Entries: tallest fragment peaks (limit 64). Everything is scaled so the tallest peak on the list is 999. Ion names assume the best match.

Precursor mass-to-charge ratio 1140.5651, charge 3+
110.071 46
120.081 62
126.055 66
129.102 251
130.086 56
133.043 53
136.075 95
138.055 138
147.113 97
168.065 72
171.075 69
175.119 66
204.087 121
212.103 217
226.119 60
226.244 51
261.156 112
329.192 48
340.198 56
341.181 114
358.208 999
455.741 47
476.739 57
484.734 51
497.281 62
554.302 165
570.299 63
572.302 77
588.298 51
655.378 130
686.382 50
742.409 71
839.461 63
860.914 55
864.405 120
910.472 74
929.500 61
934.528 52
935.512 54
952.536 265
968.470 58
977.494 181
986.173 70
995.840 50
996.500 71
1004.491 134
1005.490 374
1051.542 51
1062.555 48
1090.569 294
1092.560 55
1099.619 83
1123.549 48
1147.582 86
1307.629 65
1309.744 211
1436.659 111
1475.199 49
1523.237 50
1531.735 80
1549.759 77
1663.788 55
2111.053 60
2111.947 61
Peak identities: y1 +K (147.113); y2 +N (261.156); y3 +P (358.208); y6 +NTI (686.382); y8 +KD (929.500); y10 +GL (1099.619); y12 +PL (1309.744); y12^2 (655.378); b5 (588.298); b7 +FE (864.405); b8 +L (977.494); b9 +L (1090.569); b10 +G (1147.582); b11 +C[Carbamidomethyl] (1307.629); b12 +E (1436.659); b13 +L (1549.759); b14 +N (1663.788); b15^2 +G (860.914); b26^2 (1475.199); b27^2 +I (1531.735); y1-18 (129.102); y1-17 (130.086); y3-18 (340.198); y3-17 (341.181); b27-17^2 (1523.237); int. PN (212.103); Imm-F (120.081); Imm-C(cam) (133.043)
Proposed sequence: GC[Carbamidomethyl]TLRFELLGC[Carbamidomethyl]ELNGC[Carbamidomethyl]TEPLGLKDNTIPNK (confidence 99%)
Backbone bonds with an ion: 18 of 29 | Order taken from the database: G1-R5, F6-E7, C16-E18, P19-L20, G21-L22, K23-D24, N25-T26

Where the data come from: Enzyme used for proteolysis: trypsin. The measurements were made on Orbitrap Exploris 480.